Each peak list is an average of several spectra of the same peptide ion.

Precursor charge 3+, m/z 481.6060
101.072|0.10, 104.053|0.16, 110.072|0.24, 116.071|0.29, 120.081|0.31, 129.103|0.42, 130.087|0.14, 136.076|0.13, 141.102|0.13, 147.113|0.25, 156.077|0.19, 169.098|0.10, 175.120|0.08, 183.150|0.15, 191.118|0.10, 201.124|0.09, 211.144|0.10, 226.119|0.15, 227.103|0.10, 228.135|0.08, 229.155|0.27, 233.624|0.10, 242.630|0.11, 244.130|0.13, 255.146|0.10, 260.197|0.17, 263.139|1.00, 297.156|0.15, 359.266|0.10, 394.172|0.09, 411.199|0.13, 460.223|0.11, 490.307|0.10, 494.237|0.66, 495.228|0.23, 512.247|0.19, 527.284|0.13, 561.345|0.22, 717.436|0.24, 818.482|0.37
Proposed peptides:
#1 PAGANTLTGVAMVLK	99%
Modifications: none; Chemical formula: C63H111N17O19S; Calculated mass: 1441.7963 Da; Explained intensity: 49%; Bond coverage: 12 of 14; Source protein: Probable lipoprotein YiaD (yiaD, P37665); Taxon: Escherichia coli; Stretches of unproven order: P1-A2, G9-V10
Fragment matches: y(1) (147.113) | y(2) (260.197) | y(3) (359.266) | y(4) (490.307) | y(5) (561.345) | y(7) (717.436) | y(8) (818.482) | b(2) (169.098) | b(3) (226.119) | b(4) (297.156) | b(5) (411.199) | b(6) (512.247) | y(1)-H2O (129.103) | y(1)-NH3 (130.087) | b(5)-NH3 (394.172) | b(6)-H2O (494.237) | a(2) (141.102) | int(GVA) (228.135) | imm M (104.053)

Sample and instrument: organism=Escherichia coli. The experiment used HCD for fragmentation.